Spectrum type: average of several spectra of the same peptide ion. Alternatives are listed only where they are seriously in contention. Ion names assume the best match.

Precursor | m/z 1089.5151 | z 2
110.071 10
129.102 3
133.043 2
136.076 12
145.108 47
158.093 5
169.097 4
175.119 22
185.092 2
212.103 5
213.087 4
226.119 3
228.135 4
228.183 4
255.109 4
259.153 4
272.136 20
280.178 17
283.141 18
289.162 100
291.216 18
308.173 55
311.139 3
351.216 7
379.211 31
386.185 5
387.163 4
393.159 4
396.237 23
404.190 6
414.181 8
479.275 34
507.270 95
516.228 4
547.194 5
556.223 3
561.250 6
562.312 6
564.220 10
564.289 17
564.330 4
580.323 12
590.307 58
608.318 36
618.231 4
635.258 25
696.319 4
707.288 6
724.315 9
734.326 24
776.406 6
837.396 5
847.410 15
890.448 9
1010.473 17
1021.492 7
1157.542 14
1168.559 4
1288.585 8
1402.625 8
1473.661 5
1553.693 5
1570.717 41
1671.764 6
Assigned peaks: 175.12 y1 | 289.16 y2 | 404.19 y3 | 564.22 y4 | 635.26 y5 | 734.33 y6 | 847.41 y7 | 1010.47 y8 | 1157.54 y9 | 1288.59 y10 | 1402.63 y11 | 1473.66 y12 | 1570.72 y13 | 1671.76 y14 | 308.17 b1 | 379.21 b2 | 507.27 b3 | 608.32 b4 | 776.41 b6 | 890.45 b7 | 1021.49 b8 | 1168.56 b9 | 158.09 y1-NH3 | 272.14 y2-NH3 | 386.19 y3-H2O | 387.16 y3-NH3 | 547.19 y4-NH3 | 618.23 y5-NH3 | 1553.69 y13-NH3 | 590.31 b4-H2O | 280.18 a1 | 351.22 a2 | 479.28 a3 | 580.32 a4 | 169.10 PA internal | 283.14 PAN internal | 311.14 FY internal | 393.16 NMF internal | 414.18 PANM internal | 556.22 NMFY internal | 561.25 PANMF internal | 724.32 PANMFY internal | 133.04 immonium C(cam) | 136.08 immonium Y | 145.11 intact tag
Candidate sequences:
- (itraq4)-YAQTPANMFYIVAC(cam)DNR (almost certain, 99%)
Modifications: an iTRAQ 4-plex tag on the N-terminus and carbamidomethylation on C14
Molecular formula: C93[13C]3H144N25[15N]O28S2
Monoisotopic mass: 2177.0156 Da
Share of listed intensity explained: 87%
Cleavages seen: 16 of 16
Order taken from the database: none

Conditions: The sample under study is from Plasmodium falciparum. Fragmentation technique: HCD.